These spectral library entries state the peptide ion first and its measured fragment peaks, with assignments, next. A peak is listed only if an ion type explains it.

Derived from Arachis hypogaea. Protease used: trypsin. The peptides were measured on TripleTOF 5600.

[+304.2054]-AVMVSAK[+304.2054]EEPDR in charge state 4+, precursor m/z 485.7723
102.055|0.091 Imm-E
104.053|0.072 Imm-M
175.119|0.290 y1
305.213|0.226 intact tag
348.249|0.081 a1
376.248|1.000 b1
387.202|0.287 y3
475.324|0.536 b2
516.237|0.090 y4
606.360|0.162 b3
645.283|0.081 y5
733.394|0.158 y10^2
1077.586|0.076 y6
1235.670|0.240 y8
1334.725|0.113 y9
Estimated probability: 99%

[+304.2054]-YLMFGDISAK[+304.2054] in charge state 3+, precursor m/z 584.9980
104.054|0.053 Imm-M
131.083|0.072 internal SA-CO
136.077|0.018 Imm-Y
159.078|0.021 internal SA
177.104|0.019 internal FG-CO
205.098|0.039 internal FG
251.123|0.057 internal MF-CO
279.118|0.019 internal MF
305.213|0.134 intact tag
320.127|0.138 internal FGD
336.140|0.017 internal MFG
440.283|0.186 a1
451.319|0.393 y1
468.277|1.000 b1
522.356|0.223 y2
553.364|0.123 a2
581.362|0.854 b2
609.389|0.416 y3
684.414|0.060 a3
712.403|0.418 b3
722.476|0.035 y4
1031.521|0.364 b6
Estimated probability: 99%

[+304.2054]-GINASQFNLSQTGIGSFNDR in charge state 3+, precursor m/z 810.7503
175.119|0.968 y1
362.232|0.673 b1
404.192|0.182 y3
447.315|0.176 a2
475.320|0.736 b2
589.364|1.000 b3
660.403|0.208 b4
695.316|0.536 y6
729.420|0.277 b5-H2O
808.414|0.245 y7
857.479|0.372 b6-H2O
865.427|0.453 y8
875.476|0.402 b6
966.474|0.479 y9
994.573|0.207 a7
1004.537|0.236 b7-H2O
1022.564|0.365 b7
1136.582|0.218 b8
1181.563|0.244 y11
1249.680|0.261 b9
Estimated probability: 99%

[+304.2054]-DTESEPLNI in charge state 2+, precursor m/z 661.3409
246.145|0.354 y2
305.212|0.292 intact tag
325.189|0.172 internal PLN
420.238|0.426 b1
456.278|0.247 y4
622.329|0.158 a3
650.333|0.446 b3
719.349|0.235 b4-H2O
737.372|0.191 b4
848.379|0.145 b5-H2O
866.405|1.000 b5
1076.527|0.199 b7
Estimated probability: 98%

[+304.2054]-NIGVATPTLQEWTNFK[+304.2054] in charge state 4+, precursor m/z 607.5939
159.094|0.348 Imm-W
171.112|0.120 internal IG
181.097|0.099 internal TP-H2O
199.109|0.197 internal TP
242.151|0.053 internal LQ
258.109|0.062 internal QE
371.193|0.071 internal LQE
391.260|0.053 a1
419.258|0.817 b1
451.318|0.625 y1
504.346|0.087 a2
532.342|0.142 b2
589.367|1.000 b3
598.396|0.131 y2
688.431|0.057 b4
695.399|0.084 y3-NH3
712.425|0.060 y3
759.471|0.057 b5
813.488|0.119 y4
860.518|0.075 b6
1281.763|0.050 b10-H2O
1567.855|0.105 y10
Estimated probability: 99%